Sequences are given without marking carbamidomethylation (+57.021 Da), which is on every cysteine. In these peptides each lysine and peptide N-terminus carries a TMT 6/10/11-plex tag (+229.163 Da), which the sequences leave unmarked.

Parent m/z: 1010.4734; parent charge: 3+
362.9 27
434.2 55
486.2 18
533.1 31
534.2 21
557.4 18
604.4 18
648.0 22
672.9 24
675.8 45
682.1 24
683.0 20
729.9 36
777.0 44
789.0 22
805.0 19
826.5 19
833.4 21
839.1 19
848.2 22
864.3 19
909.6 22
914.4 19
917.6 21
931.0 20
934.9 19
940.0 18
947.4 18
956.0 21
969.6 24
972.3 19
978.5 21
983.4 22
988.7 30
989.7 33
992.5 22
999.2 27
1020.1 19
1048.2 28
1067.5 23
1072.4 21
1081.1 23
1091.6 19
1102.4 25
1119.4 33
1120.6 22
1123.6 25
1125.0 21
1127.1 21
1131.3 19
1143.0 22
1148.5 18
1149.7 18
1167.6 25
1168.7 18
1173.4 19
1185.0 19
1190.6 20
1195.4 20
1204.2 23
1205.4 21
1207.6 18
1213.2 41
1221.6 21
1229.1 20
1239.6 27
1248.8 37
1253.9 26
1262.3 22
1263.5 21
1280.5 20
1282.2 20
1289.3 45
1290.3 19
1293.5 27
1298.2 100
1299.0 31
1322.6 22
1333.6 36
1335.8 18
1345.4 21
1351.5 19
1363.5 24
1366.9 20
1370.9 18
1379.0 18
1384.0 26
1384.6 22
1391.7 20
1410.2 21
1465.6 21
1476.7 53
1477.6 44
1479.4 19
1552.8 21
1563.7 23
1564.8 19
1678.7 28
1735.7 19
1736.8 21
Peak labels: 362.9 -> y3 +TSR, 434.2 -> y4 +A, 533.1 -> y5 +V, 604.4 -> y6 +A, 1067.5 -> y10, 1293.5 -> y12 +PE, 675.8 -> y13 2+ +G, 1465.6 -> y14 +N(+0.98), 777.0 -> y15 2+ +S, 833.4 -> y16 2+ +L, 486.2 -> b4, 557.4 -> b5 +A, 947.4 -> b9, 1363.5 -> b13, 1476.7 -> b14 +L, 1563.7 -> b15 +S, 1678.7 -> b16 +N(+0.98), 1735.7 -> b17 +G, 1213.2 -> b23 2+, 1248.8 -> b24 2+ +A, 1298.2 -> b25 2+ +V, 1333.6 -> b26 2+ +A, 1384.0 -> b27 2+ +T, 729.9 -> b14-H2O 2+, 1081.1 -> b21-H2O 2+, 1239.6 -> b24-H2O 2+, 1289.3 -> b25-H2O 2+, 1477.6 -> b14 isotope, 1564.8 -> b15 isotope, 1736.8 -> b17 isotope
Candidate sequences:
1. GAGAASSTDSLDTLSN(+0.98)GPEGCM(+15.99)VAVATSR isolated at M+1 (probable, 90%)
Molecular formula: C118[13C]4H203N34[15N]O50S2
Cleavages seen: 14 of 28
Protein: Neurofilament heavy polypeptide (NEFH, P12036)
Position in protein: 67-95
Taxon: Homo sapiens
Measured neutral mass: 3028.398 Da (M+1 peak)
Order not fixed by the main ion series: G1-A4, S6-D9, S10-T13, P18-E19, G20-V23, S28-R29

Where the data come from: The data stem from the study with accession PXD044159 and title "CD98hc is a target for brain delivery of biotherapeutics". The biological source of the sample is Homo sapiens. The protein sample was treated with trypsin for digestion. The instrument was Orbitrap Fusion, and the fragmentation method was CID. MS2 resolution: low (0.5 m/z tolerance).